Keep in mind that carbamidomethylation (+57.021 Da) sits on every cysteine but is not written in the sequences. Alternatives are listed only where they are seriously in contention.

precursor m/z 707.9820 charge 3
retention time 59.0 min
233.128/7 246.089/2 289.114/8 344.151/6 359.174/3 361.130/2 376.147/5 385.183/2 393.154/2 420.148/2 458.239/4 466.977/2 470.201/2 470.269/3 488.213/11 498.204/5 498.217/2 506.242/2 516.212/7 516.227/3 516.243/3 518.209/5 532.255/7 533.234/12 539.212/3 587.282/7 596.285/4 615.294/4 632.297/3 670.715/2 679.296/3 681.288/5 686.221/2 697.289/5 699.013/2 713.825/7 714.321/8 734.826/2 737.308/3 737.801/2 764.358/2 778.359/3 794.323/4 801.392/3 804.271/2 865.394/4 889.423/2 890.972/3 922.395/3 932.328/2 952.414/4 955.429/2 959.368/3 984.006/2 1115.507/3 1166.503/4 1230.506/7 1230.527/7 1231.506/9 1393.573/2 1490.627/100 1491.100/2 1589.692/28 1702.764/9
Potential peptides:
* SSNMLVPYDYSSVM(+15.99)HYGR [99%]
Molecular formula: C92H136N24O30S2 | Cleavages seen: 12 of 17 | Protein's organism: Bos taurus
Labelled peaks: {"1490.627": "y12", "1589.692": "y13", "533.234": "b5", "1702.764": "y14", "289.114": "b3", "1230.527": "y10", "516.212": "b5-NH3", "532.255": "y4", "697.289": "y11(2+)", "376.147": "internal PYD", "615.294": "y5-CH4SO", "865.394": "y7", "458.239": "internal NMLV", "952.414": "y8", "778.359": "y6", "679.296": "y5", "801.392": "y7-CH4SO", "1115.507": "y9", "539.212": "internal PYDY", "632.297": "b6", "359.174": "internal NML", "737.308": "y12-NH3(2+)", "246.089": "internal NM", "1393.573": "y11", "420.148": "b4"}

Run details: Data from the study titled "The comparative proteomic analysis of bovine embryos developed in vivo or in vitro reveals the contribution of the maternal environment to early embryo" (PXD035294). Taxonomy: Bos taurus. The study compares the proteome of bovine embryos developed in vivo (recovered from superovulated, inseminated donors) with embryos produced in vitro, to assess the maternal contribution to early development. Pools of 4 grade-1 embryos at five stages (4-6 cell, 8-12 cell, morula, compact morula, blastocyst) were analysed by label-free quantitative nanoLC-MS/MS, with 3-4 pools per origin and stage. Sample conditions: material: pool of 4 embryos; time: 4-6 cell stage. Peptides were produced with trypsin as the protease. The measurements were made on timsTOF.